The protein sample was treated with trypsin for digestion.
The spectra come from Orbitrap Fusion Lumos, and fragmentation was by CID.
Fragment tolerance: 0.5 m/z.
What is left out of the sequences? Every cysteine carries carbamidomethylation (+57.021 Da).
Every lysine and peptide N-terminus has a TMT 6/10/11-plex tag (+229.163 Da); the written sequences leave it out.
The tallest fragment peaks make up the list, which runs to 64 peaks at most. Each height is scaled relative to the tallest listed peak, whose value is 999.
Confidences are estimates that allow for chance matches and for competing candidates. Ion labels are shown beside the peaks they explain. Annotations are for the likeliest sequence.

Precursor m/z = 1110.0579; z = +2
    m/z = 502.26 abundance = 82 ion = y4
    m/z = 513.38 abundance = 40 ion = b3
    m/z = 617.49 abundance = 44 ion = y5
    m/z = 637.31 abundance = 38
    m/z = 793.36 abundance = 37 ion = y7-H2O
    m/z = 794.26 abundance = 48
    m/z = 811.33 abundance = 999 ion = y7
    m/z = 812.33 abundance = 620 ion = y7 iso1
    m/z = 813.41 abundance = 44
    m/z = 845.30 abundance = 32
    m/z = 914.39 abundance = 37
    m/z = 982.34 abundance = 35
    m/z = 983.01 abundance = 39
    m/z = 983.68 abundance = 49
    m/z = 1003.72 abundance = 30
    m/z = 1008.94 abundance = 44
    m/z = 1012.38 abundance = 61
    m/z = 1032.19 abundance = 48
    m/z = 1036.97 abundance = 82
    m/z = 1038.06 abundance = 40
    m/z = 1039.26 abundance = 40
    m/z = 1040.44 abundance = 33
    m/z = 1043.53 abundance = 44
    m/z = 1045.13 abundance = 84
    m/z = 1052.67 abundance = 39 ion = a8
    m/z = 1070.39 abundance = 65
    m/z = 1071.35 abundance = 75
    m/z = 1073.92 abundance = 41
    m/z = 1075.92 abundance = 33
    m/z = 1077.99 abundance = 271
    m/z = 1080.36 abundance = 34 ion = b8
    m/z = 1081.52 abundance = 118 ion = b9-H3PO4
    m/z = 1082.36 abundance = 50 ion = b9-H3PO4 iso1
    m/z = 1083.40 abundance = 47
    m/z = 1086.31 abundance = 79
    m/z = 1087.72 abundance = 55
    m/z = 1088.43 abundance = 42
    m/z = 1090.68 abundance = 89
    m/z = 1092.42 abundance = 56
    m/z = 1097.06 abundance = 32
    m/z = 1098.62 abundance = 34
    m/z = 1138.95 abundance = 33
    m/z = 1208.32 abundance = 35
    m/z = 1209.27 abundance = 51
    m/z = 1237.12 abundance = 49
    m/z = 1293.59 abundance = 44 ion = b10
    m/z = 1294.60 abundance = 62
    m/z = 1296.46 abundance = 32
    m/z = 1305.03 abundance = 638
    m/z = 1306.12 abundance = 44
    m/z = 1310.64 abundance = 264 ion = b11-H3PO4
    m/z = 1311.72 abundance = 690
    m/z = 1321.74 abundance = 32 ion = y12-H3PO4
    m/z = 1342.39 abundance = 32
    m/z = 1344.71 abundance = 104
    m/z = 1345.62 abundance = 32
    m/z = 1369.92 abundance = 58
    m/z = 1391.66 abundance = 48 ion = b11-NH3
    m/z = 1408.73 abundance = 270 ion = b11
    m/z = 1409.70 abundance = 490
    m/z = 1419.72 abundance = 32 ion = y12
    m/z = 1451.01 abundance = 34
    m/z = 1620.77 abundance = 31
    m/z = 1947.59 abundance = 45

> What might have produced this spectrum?
VLAGETLS[Phospho]VNDPPDVLDR (confidence 90%); alternatively VLAGET[Phospho]LSVNDPPDVLDR (confidence 5%)
The peaks do not settle the modification site.

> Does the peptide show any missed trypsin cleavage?
No, none.

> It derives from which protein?
Interleukin enhancer-binding factor 3 (ILF3, Q12906), residues 183 to 200.